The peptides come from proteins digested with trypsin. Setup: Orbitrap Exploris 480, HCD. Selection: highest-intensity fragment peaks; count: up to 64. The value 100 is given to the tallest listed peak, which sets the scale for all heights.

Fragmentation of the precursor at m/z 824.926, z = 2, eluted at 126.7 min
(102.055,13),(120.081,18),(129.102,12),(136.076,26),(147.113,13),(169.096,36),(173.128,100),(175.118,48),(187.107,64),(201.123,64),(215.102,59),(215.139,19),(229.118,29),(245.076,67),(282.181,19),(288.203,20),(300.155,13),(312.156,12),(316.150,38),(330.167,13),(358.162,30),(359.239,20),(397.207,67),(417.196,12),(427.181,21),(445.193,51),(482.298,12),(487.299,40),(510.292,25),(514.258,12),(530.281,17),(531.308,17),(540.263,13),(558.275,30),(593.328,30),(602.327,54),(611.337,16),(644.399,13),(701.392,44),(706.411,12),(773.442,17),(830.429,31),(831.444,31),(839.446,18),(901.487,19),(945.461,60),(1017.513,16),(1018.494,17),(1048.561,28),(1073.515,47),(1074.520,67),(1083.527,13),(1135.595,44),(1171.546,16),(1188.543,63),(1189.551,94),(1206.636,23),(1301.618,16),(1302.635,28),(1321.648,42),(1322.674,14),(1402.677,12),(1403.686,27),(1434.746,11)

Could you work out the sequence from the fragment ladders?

With a charge of 2+, the precursor at m/z 824.926 amounts to 1647.837 Da as a neutral molecule.

Reading the y ions from the C-terminus, with water plus a proton (19.018) as the start:
y1 147.113: +128.095 = K
y ion 531.308: +384.195 = a gap, left open
y ion 644.399: +113.091 = L/I
y ion 773.442: +129.043 = E
y ion 901.487: +128.045 = Q
y ion 1048.561: +147.074 = F
y ion 1135.595: +87.034 = S
y ion 1206.636: +71.041 = A
y ion 1321.648: +115.012 = D
y ion 1434.746: +113.098 = L/I
Gap between the last y ion and the whole peptide (MH+): 214.10 = a gap that could be D + V

In the b series, reading runs from the N-terminus and begins at a proton (1.007):
b2 215.102: +214.095 = a gap that could be D + V
b ion 514.258: +299.156 = a gap that could be L/I + W

So far the sequence reads {214.095}LDASFQEL{384.195}K, with masses in place of the unread parts. L = Leu or Ile.

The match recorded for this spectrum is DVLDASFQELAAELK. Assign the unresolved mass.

Gap 214.095 -> DV (214.095)
Gap 384.195 -> AAEL (384.201)
Total: 1647.836 Da calculated, 1647.837 Da from the precursor.

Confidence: firm, 99%
Peak annotations:
| m/z | ion |
|---|---|
| 102.055 | imm E |
| 120.081 | imm F |
| 129.102 | y1-H2O |
| 147.113 | y1 |
| 187.107 | a2 |
| 215.102 | b2 |
| 300.155 | LDA internal |
| 514.258 | b5 |
| 531.308 | y5 |
| 644.399 | y6 |
| 773.442 | y7 |
| 901.487 | y8 |
| 1048.561 | y9 |
| 1135.595 | y10 |
| 1171.546 | b11-H2O |
| 1189.551 | b11 |
| 1206.636 | y11 |
| 1321.648 | y12 |
| 1434.746 | y13 |